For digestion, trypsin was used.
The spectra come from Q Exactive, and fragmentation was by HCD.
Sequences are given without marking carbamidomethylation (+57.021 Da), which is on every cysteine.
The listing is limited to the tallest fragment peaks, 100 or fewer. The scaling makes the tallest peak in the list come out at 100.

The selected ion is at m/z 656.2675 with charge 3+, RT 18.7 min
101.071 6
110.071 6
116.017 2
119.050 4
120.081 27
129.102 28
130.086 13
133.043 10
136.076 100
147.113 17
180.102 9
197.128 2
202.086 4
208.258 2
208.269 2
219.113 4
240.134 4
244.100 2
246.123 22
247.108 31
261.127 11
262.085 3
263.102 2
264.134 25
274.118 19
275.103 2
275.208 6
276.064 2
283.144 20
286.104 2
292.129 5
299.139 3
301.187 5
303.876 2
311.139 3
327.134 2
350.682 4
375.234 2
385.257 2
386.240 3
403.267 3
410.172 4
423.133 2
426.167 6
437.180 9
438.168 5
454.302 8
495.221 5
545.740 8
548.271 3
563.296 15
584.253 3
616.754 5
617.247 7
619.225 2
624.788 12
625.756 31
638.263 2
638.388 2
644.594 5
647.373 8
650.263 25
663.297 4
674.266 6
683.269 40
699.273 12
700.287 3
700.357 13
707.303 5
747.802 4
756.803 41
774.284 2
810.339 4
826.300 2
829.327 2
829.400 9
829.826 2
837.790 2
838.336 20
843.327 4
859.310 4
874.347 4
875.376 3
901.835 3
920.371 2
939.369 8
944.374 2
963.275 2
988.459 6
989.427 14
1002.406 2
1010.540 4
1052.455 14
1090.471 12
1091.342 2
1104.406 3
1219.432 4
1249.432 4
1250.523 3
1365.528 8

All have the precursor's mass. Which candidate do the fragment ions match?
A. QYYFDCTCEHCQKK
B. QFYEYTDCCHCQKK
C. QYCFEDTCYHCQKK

A, i.e. QYYFDCTCEHCQKK. The b and y ion matches total 17 for A, 7 for B and 8 for C.

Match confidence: 0.99
Labelled peaks:
147.113: y1+
275.208: y2+
403.267: y3+
563.296: y4+
700.357: y5+
350.682: y5++
829.400: y6+
989.427: y7+
495.221: y7++
1090.471: y8+
545.740: y8++
625.756: y9++
1365.528: y10+
683.269: y10++
756.803: y11++
838.336: y12++
292.129: b2+
129.102: y1-H2O+
130.086: y1-NH3+
385.257: y3-H2O+
386.240: y3-NH3+
616.754: y9-H2O++
617.247: y9-NH3++
674.266: y10-H2O++
747.802: y11-H2O++
829.327: y12-H2O++
829.826: y12-NH3++
274.118: b2-H2O+
275.103: b2-NH3+
437.180: b3-H2O+
438.168: b3-NH3+
584.253: b4-H2O+
699.273: b5-H2O+
859.310: b6-H2O+
1249.432: b9-H2O+
837.790: b12-H2O++
901.835: b13-H2O++
101.071: a1+
264.134: a2+
650.263: precursor-H2O+++
262.085: int(CT)
263.102: int(FD)
276.064: int(DC)
283.144: int(YF-CO)
299.139: int(YY-CO)
311.139: int(YF)
327.134: int(YY)
423.133: int(FDC)
426.167: int(YFD)
110.071: imm. H
120.081: imm. F
133.043: imm. C(cam)
136.076: imm. Y